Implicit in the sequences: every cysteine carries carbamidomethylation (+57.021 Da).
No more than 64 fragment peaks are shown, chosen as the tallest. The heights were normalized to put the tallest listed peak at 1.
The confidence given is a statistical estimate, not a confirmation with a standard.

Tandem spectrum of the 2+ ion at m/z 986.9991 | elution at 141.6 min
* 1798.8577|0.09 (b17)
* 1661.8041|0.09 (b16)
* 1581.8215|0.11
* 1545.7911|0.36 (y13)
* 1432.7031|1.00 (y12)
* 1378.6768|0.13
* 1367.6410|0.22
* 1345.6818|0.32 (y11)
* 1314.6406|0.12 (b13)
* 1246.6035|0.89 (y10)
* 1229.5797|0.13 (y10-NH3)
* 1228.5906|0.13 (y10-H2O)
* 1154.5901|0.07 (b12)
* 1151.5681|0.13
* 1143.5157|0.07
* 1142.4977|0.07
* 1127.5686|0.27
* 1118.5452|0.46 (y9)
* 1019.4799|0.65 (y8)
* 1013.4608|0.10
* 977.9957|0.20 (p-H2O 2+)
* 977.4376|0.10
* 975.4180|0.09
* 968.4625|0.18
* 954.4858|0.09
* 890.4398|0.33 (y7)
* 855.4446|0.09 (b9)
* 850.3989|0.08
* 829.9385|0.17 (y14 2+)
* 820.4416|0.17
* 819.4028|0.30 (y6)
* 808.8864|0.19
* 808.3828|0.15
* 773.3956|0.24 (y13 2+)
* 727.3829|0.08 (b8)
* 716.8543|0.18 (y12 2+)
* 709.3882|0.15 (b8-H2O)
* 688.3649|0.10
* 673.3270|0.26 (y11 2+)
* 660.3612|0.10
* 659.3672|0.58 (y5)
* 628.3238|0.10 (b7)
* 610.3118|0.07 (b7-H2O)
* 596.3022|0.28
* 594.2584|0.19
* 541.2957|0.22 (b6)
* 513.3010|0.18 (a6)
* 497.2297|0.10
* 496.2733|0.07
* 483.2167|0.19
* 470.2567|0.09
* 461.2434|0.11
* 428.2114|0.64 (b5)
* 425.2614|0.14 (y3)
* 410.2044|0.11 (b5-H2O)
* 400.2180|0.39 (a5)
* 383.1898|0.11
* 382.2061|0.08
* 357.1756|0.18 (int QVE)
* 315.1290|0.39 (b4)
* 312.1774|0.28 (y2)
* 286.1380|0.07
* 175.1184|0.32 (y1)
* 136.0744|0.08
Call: AGADIISVQVEACPHLHR, probability 0.99
Monoisotopic mass: 1971.9949 Da; Precursor mass error: -5.7 ppm; Explained intensity: 73%; Backbone bonds with an ion: 13 of 17; Precursor neutral mass: 1971.984 Da

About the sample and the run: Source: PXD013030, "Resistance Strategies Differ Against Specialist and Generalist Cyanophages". Conditions of this sample: organism: Synechococcus; treatment: cyanophage infection. Digestion of the proteins employed trypsin. Fragment spectra were generated by HCD and measured on Q Exactive.